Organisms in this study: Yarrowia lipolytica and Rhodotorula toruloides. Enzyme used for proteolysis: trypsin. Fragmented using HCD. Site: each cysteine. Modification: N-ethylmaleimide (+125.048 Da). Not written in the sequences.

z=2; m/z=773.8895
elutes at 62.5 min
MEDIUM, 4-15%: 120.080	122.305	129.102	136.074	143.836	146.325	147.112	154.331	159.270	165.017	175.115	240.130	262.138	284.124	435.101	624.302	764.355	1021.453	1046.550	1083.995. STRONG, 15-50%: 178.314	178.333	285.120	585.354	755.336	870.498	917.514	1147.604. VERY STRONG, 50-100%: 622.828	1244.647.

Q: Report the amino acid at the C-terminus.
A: Lysine (K)

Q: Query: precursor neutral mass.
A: The neutral mass is 1545.764 Da, from (m/z − 1.00728) × 2.

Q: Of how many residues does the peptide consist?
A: Number of residues: 14.

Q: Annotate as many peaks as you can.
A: y1 = 147.112, y2 = 262.138, y5 = 585.354, y8 = 917.514, y9 = 1046.550, y10 = 1147.604, y11 = 1244.647, y11^2 = 622.828, y1-H2O = 129.102, b3-H2O = 285.120, immonium F = 120.080

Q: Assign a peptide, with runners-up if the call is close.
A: SSQPTEANFPLLDK
Confidence: 0.99
Not ruled out: nothing close